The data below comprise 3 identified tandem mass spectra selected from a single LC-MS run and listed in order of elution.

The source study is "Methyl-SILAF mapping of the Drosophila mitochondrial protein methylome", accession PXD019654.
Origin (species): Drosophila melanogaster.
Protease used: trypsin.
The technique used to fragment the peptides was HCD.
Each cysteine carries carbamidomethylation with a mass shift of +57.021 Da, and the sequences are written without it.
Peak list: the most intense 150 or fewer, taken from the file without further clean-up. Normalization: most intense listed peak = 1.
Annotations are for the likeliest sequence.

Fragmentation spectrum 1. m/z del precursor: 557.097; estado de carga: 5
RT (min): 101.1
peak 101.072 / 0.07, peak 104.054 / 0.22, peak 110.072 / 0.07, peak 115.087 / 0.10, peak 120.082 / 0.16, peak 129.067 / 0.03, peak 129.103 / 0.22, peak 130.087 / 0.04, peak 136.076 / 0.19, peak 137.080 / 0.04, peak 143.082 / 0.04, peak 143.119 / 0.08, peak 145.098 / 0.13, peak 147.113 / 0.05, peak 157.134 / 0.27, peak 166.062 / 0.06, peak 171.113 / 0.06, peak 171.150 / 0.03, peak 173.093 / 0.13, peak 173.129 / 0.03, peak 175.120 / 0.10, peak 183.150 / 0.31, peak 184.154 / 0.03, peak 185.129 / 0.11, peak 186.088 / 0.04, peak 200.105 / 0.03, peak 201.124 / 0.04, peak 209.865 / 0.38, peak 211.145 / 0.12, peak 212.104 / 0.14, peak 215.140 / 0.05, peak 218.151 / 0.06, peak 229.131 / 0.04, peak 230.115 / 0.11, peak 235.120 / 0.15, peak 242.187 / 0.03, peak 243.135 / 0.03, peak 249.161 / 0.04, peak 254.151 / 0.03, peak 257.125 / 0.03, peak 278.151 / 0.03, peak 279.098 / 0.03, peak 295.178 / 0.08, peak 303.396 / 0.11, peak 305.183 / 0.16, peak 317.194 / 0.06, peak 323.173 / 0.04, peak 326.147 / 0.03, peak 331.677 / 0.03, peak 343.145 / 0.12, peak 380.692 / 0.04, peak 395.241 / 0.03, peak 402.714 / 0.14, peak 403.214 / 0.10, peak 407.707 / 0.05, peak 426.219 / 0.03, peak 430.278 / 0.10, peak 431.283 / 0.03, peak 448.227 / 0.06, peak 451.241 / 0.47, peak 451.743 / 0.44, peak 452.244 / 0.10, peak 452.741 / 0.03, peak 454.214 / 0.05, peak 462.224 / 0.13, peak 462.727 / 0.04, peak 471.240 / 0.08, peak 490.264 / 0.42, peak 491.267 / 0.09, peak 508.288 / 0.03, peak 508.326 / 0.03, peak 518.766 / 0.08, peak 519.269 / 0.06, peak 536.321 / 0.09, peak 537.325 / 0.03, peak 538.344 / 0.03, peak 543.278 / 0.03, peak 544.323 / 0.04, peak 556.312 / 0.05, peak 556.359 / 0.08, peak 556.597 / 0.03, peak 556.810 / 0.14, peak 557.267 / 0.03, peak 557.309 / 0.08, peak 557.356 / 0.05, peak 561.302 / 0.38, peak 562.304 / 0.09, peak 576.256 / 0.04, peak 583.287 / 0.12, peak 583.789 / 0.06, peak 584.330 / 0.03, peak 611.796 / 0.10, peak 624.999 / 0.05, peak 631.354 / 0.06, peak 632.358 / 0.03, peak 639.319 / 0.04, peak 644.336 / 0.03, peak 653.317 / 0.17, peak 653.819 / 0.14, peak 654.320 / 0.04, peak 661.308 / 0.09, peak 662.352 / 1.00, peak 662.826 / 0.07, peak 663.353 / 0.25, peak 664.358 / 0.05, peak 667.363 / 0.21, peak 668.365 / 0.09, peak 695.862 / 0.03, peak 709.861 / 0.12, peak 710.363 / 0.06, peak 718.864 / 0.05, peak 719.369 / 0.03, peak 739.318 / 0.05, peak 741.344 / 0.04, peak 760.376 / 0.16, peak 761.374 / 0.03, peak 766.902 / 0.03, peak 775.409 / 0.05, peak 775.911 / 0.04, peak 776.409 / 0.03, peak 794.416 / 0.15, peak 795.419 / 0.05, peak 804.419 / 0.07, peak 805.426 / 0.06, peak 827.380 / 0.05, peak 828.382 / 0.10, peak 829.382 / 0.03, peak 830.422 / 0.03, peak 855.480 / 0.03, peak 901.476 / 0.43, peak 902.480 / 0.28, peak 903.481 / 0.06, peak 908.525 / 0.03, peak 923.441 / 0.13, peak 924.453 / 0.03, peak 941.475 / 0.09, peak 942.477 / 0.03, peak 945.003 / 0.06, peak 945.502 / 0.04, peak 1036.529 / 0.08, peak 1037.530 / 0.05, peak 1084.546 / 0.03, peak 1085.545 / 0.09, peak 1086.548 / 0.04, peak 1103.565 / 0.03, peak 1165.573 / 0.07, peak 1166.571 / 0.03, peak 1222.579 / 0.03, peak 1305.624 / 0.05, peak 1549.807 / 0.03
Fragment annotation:
  147.113 y1 +K
  218.151 y2 +A
  305.183 y3 +S
  490.264 y5 +GQ
  561.302 y6 +A
  662.352 y7 +T
  331.677 y7++
  1103.565 y11
  185.129 b2 +AL
  661.308 b6
  760.376 b7 +V
  380.692 b7++
  923.441 b8 +Y
  462.224 b8++
  1036.529 b9 +L
  518.766 b9++
  1165.573 b10 +E
  583.287 b10++
  1222.579 b11 +G
  611.796 b11++
  718.864 b13++ +TL
  1549.807 b14 +L
  775.409 b14++
  945.003 b17++ +KPN
  129.103 y1-H2O
  130.087 y1-NH3
  201.124 y2-NH3
  644.336 y7-H2O
  1085.545 y11-H2O
  543.278 y11-H2O++
  254.151 b3-H2O
  1305.624 b12-H2O
  653.317 b12-H2O++
  709.861 b13-H2O++
  157.134 a2
  129.067 internal AG
  145.098 internal TA-CO
  173.093 internal TA
  186.088 internal GQ
  212.104 internal PN
  215.140 internal TL
  230.115 internal TAG
  242.187 internal LK
  243.135 internal LE
  257.125 internal AGQ
  343.145 internal PNM
  471.240 internal KPNM
  101.072 immonium Q
  104.054 immonium M
  110.072 immonium H
  136.076 immonium Y
  137.080 immonium Y 13C
  462.727 b8++ 13C
  491.267 y5 13C
  519.269 b9++ 13C
  562.304 y6 13C
  583.789 b10++ 13C
  653.819 b12-H2O++ 13C
  654.320 b12-H2O++ 13C2
  663.353 y7 13C
  664.358 y7 13C2
  710.363 b13-H2O++ 13C
  719.369 b13++ 13C
  761.374 b7 13C
  775.911 b14++ 13C
  776.409 b14++ 13C2
  945.502 b17++ 13C
  1037.530 b9 13C
  1086.548 y11-H2O 13C
  1166.571 b10 13C
Top candidate: ALSDHHVYLEGTLLKPNMVTAGQSAK isolated at M+1
Chance of being right: 99%
Cleavages seen: 17 of 25
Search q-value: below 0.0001

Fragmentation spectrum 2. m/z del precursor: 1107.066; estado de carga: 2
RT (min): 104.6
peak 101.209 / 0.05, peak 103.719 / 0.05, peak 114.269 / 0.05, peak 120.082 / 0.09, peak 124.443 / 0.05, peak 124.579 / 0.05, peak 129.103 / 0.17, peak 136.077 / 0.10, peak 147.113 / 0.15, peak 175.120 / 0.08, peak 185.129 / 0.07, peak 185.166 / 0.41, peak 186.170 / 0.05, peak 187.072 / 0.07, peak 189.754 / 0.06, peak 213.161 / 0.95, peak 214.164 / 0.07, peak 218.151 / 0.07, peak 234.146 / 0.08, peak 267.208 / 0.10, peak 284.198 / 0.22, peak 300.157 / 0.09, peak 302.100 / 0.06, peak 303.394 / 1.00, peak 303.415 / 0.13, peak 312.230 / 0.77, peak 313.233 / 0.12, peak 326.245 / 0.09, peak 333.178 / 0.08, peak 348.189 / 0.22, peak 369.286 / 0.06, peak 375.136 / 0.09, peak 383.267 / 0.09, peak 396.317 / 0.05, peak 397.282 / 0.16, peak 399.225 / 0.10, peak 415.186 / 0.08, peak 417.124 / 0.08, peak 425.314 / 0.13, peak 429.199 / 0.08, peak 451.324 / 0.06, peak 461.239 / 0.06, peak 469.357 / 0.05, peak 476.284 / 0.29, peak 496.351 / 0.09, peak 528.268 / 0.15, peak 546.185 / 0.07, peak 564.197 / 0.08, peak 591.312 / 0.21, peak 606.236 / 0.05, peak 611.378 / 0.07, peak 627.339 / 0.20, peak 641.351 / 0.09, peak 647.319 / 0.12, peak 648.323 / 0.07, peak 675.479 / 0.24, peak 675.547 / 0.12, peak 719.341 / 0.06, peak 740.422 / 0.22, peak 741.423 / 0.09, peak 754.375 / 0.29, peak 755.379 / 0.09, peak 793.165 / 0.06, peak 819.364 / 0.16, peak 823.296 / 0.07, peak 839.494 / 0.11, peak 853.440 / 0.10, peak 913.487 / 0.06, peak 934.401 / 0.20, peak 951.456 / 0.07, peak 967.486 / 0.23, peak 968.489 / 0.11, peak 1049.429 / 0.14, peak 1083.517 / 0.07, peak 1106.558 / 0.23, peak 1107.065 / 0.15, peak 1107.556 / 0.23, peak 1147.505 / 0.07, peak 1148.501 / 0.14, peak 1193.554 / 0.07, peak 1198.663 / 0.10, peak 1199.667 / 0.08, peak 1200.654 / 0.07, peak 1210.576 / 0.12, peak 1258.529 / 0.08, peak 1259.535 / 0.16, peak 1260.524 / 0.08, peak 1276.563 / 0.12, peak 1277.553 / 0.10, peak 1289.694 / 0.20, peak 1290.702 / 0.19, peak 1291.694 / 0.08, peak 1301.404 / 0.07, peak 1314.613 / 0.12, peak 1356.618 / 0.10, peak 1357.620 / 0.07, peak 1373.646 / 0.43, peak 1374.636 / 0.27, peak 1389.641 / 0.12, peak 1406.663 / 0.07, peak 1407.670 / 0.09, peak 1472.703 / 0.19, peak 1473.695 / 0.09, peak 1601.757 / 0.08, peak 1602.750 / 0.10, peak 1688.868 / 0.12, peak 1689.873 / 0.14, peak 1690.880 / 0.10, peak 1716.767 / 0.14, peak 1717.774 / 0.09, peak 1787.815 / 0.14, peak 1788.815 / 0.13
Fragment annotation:
  147.113 y1 +K
  234.146 y2 +S
  348.189 y3 +N
  476.284 y4 +K
  591.312 y5 +D
  754.375 y6 +Y
  853.440 y7 +V
  967.486 y8 +N
  1210.576 y10 +QD
  1373.646 y11 +Y
  1472.703 y12 +V
  1601.757 y13 +E
  1716.767 y14 +D
  1787.815 y15 +A
  213.161 b2 +VL
  312.230 b3 +V
  425.314 b4 +L
  496.351 b5 +A
  611.378 b6 +D
  740.422 b7 +E
  839.494 b8 +V
  129.103 y1-H2O
  1193.554 y10-NH3
  1356.618 y11-NH3
  185.166 a2
  1106.558 p++
  185.129 internal LA
  187.072 internal AD
  284.198 internal VLA
  300.157 internal LAD
  326.245 internal LVL
  397.282 internal LVLA
  399.225 internal VLAD
  415.186 internal ADEV
  429.199 internal LADE
  136.077 immonium Y
  186.170 a2 13C
  214.164 b2 13C
  313.233 b3 13C
  741.423 b7 13C
  755.379 y6 13C
  968.489 y8 13C
  1107.065 p++ 13C
  1357.620 y11-NH3 13C
  1473.695 y12 13C
  1602.750 y13 13C
  1717.774 y14 13C
  1788.815 y15 13C
Top candidate: VLVLADEVYQDNVYDKNSK isolated at M+1
Chance of being right: 99%
Cleavages seen: 16 of 18
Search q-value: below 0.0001

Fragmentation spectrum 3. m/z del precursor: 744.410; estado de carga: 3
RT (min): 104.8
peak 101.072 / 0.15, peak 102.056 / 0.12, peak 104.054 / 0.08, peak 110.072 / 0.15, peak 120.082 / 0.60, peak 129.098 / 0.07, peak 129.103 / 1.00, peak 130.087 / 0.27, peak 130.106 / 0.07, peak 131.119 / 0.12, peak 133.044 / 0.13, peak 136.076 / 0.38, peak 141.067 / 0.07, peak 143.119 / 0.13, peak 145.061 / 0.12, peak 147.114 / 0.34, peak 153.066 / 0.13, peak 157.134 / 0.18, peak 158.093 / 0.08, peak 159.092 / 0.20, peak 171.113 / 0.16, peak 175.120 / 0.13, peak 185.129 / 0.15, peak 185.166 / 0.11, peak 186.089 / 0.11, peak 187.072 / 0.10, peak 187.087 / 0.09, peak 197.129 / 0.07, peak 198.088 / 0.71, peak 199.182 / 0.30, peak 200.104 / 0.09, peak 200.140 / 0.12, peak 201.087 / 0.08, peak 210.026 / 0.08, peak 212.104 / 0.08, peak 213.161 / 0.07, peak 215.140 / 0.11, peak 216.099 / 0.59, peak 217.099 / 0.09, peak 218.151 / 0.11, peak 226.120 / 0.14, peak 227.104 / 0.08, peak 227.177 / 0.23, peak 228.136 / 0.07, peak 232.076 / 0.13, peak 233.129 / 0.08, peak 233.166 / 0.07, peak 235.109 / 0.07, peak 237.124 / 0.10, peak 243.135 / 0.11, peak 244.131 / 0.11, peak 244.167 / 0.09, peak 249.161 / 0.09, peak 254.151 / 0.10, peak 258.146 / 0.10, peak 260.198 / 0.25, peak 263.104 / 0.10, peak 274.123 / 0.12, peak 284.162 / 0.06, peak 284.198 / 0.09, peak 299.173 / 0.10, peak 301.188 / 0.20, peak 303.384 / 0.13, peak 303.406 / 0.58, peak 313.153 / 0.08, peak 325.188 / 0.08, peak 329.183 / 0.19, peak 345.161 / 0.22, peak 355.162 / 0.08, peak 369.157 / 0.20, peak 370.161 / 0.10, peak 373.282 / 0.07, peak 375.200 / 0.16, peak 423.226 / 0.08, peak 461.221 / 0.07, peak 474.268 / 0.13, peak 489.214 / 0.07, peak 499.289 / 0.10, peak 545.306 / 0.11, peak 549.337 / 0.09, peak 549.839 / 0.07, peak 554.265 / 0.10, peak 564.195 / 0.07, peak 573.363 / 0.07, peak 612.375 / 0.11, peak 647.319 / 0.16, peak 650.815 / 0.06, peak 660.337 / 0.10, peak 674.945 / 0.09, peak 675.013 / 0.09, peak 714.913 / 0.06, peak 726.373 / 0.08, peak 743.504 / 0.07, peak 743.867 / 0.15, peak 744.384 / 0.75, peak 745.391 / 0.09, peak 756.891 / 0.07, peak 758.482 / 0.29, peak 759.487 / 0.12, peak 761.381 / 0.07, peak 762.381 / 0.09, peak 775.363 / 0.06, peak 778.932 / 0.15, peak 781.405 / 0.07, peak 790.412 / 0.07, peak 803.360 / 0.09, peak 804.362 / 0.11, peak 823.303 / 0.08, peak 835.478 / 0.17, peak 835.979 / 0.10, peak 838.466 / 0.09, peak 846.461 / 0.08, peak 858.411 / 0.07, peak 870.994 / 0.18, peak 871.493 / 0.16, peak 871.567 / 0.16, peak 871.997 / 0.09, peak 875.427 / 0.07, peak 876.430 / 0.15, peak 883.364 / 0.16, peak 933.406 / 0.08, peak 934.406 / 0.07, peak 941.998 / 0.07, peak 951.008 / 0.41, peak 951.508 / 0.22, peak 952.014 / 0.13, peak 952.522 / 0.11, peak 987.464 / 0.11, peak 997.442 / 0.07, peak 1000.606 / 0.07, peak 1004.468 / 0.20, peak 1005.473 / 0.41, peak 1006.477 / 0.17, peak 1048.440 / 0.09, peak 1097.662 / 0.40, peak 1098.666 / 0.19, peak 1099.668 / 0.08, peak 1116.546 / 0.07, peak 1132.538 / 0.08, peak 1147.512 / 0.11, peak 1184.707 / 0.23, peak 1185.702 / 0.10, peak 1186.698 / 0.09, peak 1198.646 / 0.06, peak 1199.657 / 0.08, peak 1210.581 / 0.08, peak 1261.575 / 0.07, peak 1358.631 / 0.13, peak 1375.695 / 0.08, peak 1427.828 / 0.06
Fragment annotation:
  147.114 y1 +K
  260.198 y2 +L
  373.282 y3 +I
  573.363 y5 +EA
  758.482 y7 +GK
  871.567 y8 +I
  1000.606 y9 +E
  1097.662 y10 +P
  549.337 y10++
  1427.828 y13 +DKS
  778.932 y14++ +E
  835.478 y15++ +L
  870.994 y16++ +A
  951.008 y17++ +C
  145.061 b2 +GS
  216.099 b3 +A
  329.183 b4 +L
  489.214 b5 +C
  1132.538 b11
  1358.631 b13 +PE
  129.103 y1-H2O
  130.087 y1-NH3
  941.998 y17-H2O++
  198.088 b3-H2O
  301.188 a4
  461.221 a5
  345.161 internal ALC
  102.056 immonium E
  133.044 immonium C(cam)
  130.106 y1-H2O 13C
  549.839 y10++ 13C
  759.487 y7 13C
  835.979 y15++ 13C
  871.493 y16++ 13C
  871.997 y16++ 13C2
  951.508 y17++ 13C
  952.014 y17++ 13C2
  952.522 y17++ 13C3
  1098.666 y10 13C
  1099.668 y10 13C2
Top candidate: GSALCALEDKSPEIGKEAILK isolated at M+2
Chance of being right: 90%
Cleavages seen: 15 of 20
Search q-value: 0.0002